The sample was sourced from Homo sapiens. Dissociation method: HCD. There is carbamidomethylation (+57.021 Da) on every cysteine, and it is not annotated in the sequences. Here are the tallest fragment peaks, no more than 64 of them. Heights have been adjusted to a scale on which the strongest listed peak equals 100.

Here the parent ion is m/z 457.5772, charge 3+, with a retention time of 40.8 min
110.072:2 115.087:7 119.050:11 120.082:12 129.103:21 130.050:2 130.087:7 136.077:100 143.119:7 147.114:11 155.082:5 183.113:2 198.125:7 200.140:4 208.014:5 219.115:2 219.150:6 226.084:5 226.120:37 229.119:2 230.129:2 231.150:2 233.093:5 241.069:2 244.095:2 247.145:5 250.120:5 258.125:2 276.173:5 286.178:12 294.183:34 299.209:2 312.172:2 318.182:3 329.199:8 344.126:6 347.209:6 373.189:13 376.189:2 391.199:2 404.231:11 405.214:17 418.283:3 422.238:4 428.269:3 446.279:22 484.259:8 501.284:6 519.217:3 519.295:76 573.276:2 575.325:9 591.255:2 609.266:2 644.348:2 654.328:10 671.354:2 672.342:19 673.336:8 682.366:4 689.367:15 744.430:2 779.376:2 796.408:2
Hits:
- KAFVENYPQFK [0.99]
PTMs: none | Molecular formula: C66H95N15O17 | Matched intensity: 81% | Backbone bonds with an ion: 9 of 10 | Source protein: Vacuolar protein sorting-associated protein 45 (VPS45, Q9NRW7) | Location: 312-322 | Measured neutral mass: 1369.710 Da
Identified fragments:
ion	m/z
imm(F)	120.082
y1-H2O	129.103
y1-NH3	130.087
imm(Y)	136.077
y1	147.114
b2-NH3	183.113
internal PQ-CO	198.125
b2	200.140
internal AF	219.115
internal FV-CO	219.150
internal EN-H2O	226.084
internal PQ	226.120
internal VE	229.119
internal EN	244.095
internal FV	247.145
y2-H2O	276.173
y2	294.183
internal AFV	318.182
b3-H2O	329.199
b3	347.209
internal PQF	373.189
internal FVE	376.189
y9 3+	391.199
y3-H2O	404.231
y3-NH3	405.214
a4	418.283
y3	422.238
b4-H2O	428.269
b4	446.279
y4-H2O	501.284
y4	519.295
b5	575.325
b6-H2O	671.354
b6-NH3	672.342
y5	682.366
b6	689.367
y6-NH3	779.376
y6	796.408